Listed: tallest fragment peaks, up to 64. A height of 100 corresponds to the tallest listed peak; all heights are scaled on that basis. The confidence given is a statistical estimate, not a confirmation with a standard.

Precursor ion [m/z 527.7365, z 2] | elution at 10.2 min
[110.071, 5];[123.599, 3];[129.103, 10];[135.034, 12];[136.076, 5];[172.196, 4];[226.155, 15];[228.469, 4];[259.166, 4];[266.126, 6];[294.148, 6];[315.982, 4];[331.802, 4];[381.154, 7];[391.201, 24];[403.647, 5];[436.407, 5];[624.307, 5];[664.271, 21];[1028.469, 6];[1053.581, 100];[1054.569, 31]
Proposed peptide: HQDPADPKM(ox)
Confidence in the match: confident
Alternatives: -
Modifications: oxidation on M9
Chemical formula: C43H67N13O16S
Mass error: +3.3 ppm
Matched intensity: 24%
Bond coverage: 4 of 8
Protein match: Dedicator of cytokinesis protein 7 (DOCK7, Q96N67)
Position in protein: 2012-2020
Observed mass: 1053.458 Da
Stretches of unproven order: H1-Q2, P4-D6, K8-M9
Ion assignments: y2 +KM(ox) = 294.148 | y3 +P = 391.201 | b2 +HQ = 266.126 | b3 +D = 381.154 | b6 +PAD = 664.271 | immonium H = 110.071

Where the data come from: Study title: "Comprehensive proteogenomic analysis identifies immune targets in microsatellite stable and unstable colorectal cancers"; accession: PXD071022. Sample: Homo sapiens. The sample: material: primary tumor tissue (colon); clinical group: gastrointestinal stromal tumor; extract: HLA class I peptides (W6/32 immunoprecipitation). Proteolytic digestion was not part of the sample preparation. Instrument | Orbitrap Ascend.